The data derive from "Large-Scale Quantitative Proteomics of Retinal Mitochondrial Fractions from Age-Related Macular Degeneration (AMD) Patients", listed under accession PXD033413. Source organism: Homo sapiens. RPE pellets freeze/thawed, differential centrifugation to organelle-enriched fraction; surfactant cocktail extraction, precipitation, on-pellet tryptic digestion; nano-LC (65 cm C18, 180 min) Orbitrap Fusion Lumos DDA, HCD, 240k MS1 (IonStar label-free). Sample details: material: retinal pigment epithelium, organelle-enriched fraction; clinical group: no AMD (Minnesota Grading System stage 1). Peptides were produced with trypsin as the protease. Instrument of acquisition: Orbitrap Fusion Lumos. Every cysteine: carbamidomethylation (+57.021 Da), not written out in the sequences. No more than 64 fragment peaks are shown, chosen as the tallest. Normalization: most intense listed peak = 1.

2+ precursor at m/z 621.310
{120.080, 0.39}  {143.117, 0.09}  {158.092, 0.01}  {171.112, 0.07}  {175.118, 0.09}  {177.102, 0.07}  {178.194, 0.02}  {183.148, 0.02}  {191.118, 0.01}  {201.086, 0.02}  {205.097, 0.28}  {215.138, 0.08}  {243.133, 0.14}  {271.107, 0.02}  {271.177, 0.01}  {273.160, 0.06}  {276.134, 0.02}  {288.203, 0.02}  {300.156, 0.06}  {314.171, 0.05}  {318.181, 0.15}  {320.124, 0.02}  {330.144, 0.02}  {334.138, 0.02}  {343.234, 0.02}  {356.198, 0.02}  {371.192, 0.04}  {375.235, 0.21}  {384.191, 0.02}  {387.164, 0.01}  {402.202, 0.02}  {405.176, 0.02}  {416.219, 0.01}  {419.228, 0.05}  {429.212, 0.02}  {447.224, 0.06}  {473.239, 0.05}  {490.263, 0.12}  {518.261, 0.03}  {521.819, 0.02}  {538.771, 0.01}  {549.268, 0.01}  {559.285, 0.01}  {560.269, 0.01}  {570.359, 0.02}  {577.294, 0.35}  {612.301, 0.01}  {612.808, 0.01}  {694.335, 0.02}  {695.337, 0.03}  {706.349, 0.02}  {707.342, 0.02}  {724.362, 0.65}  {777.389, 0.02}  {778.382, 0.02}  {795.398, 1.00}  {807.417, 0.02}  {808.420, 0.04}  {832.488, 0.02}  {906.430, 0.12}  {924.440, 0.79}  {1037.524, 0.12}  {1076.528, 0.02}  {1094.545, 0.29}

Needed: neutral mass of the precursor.
The expression (m/z − 1.00728) × 2 evaluates to 1240.605 Da.

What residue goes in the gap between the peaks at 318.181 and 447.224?
Measured gap 129.043 versus residue mass 129.043: a match to glutamate (E).

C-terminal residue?
Arginine, R.

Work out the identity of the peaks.
175.118 (y1) | 288.203 (y2) | 375.235 (y3) | 490.263 (y4) | 577.294 (y5) | 724.362 (y6) | 795.398 (y7) | 924.440 (y8) | 1037.524 (y9) | 1094.545 (y10) | 205.097 (b2) | 318.181 (b3) | 447.224 (b4) | 518.261 (b5) | 158.092 (y1-NH3) | 271.177 (y2-NH3) | 473.239 (y4-NH3) | 559.285 (y5-H2O) | 560.269 (y5-NH3) | 706.349 (y6-H2O) | 777.389 (y7-H2O) | 906.430 (y8-H2O) | 1076.528 (y10-H2O) | 538.771 (y10-H2O²⁺) | 429.212 (b4-H2O) | 177.102 (a2) | 419.228 (a4) | 612.301 (prec-H2O²⁺) | 143.117 (internal GL-CO) | 171.112 (internal GL) | 201.086 (internal EA) | 215.138 (internal LE-CO) | 243.133 (internal LE) | 300.156 (internal GLE) | 314.171 (internal LEA) | 371.192 (internal GLEA) | 120.080 (immonium F) | 612.808 (prec-H2O²⁺+i)

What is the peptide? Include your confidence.
FGLEAFSDSLR
Conf.: 99%

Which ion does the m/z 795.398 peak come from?
m/z 795.398 represents y7, namely the last 7 residues (AFSDSLR), charge 1+.

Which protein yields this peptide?
Retinol dehydrogenase 5 (RDH5, Q92781), residues 180 to 190.

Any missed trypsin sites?
Zero missed sites.